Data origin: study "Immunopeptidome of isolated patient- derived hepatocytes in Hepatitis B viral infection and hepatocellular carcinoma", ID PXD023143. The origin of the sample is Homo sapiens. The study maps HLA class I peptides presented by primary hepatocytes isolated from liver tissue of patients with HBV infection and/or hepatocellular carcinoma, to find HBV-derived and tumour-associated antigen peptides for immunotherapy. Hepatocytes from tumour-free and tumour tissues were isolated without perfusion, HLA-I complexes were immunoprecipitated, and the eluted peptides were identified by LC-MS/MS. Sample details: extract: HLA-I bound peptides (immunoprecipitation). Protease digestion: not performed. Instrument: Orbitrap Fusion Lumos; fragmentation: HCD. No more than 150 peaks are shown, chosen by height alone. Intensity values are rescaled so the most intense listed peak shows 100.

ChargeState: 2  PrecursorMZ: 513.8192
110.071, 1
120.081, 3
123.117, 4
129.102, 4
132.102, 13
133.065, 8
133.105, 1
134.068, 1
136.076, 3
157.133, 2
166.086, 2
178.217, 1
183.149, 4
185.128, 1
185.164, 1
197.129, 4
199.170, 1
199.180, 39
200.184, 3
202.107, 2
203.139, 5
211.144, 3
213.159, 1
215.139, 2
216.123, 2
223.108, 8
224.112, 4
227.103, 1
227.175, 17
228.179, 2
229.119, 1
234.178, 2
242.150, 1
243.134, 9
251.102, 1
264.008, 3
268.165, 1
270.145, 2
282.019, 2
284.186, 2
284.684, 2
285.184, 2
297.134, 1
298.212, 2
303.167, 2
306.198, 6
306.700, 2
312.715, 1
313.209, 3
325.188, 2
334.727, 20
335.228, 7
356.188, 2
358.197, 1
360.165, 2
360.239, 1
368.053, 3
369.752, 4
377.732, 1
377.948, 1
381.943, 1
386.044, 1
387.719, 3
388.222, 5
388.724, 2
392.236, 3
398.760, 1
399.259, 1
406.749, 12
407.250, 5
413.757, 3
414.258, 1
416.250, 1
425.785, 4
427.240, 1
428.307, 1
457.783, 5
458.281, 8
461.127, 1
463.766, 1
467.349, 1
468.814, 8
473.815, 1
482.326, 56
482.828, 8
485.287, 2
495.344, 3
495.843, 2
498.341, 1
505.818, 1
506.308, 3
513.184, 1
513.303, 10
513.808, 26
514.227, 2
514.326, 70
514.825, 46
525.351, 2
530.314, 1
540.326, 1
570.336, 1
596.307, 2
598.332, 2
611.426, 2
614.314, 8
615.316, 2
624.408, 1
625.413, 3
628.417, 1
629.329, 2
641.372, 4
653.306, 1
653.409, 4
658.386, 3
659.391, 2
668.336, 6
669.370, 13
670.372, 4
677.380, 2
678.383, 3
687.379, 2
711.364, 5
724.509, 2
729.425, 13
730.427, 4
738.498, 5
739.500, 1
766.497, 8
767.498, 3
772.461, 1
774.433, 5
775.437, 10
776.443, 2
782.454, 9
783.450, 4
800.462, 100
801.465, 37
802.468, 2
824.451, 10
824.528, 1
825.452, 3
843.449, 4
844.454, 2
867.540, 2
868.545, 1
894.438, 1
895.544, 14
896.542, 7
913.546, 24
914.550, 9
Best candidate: ILAARQLEI, confident
Mass error: +0.5 ppm
Intensity explained: 38%
Cleavages seen: 8 of 8
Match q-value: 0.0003
Protein: Deubiquitinase OTUD6B (OTUD6B, Q8N6M0)
Taxon: Homo sapiens
Measured neutral mass: 1025.624 Da
Fragment ions: y1 = 132.102, y5 = 658.386, y6 = 729.425, y7 = 800.462, y8 = 913.546, b2 = 227.175, b3 = 298.212, b5 = 525.351, b6 = 653.409, b7 = 766.497, b8 = 895.544, y2-H2O = 243.134, y7-H2O = 782.454, a2 = 199.180, a6 = 625.413, a7 = 738.498, a8 = 867.540, LA-CO internal = 157.133, LA internal = 185.128, QL internal = 242.150, AARQ internal = 427.240, y1 isotope = 133.105, a2 isotope = 200.184, b2 isotope = 228.179, y5 isotope = 659.391, y6 isotope = 730.427, a7 isotope = 739.500, b7 isotope = 767.498, y7 isotope = 801.465, y7 2nd isotope = 802.468, a8 isotope = 868.545, b8 isotope = 896.542, y8 isotope = 914.550